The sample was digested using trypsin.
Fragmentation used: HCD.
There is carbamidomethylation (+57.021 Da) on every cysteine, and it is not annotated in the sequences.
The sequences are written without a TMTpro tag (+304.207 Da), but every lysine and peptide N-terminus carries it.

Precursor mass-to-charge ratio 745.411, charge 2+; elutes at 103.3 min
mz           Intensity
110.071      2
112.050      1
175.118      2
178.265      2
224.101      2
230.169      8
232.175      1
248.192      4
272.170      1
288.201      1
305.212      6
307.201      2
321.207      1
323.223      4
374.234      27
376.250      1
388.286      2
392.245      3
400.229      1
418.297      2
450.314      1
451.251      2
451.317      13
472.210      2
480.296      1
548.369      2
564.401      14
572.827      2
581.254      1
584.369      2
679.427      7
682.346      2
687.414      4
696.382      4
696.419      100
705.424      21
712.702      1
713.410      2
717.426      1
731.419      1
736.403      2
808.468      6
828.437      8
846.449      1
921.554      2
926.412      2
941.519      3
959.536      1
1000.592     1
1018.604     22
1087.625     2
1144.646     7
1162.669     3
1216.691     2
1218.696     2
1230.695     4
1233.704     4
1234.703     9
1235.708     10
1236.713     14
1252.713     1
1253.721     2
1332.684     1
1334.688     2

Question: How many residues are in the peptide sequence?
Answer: Its length is 7 residues.

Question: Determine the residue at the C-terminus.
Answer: K, lysine.

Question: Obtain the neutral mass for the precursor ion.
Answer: 1488.807 Da, calculated as (m/z − 1.00728) × 2.

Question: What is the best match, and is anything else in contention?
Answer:
1. PS[+79.9663]LEDLK: very likely

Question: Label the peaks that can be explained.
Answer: precursor-H3PO4++ = 696.419, y2+ = 564.401, y1+ = 451.317, b5-H3PO4+ = 828.437, y3+ = 679.427, y4+ = 808.468, tag ion = 305.212, b6-H3PO4+ = 941.519, precursor-H2O++ = 736.403, b5+ = 926.412, b3-H3PO4+ = 584.369, b4-H3PO4+ = 713.410, y5+ = 921.554, b3+ = 682.346

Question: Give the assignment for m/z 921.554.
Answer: mz=921.554; ion=y5+; description=the last 5 residues (LEDLK), charge 1+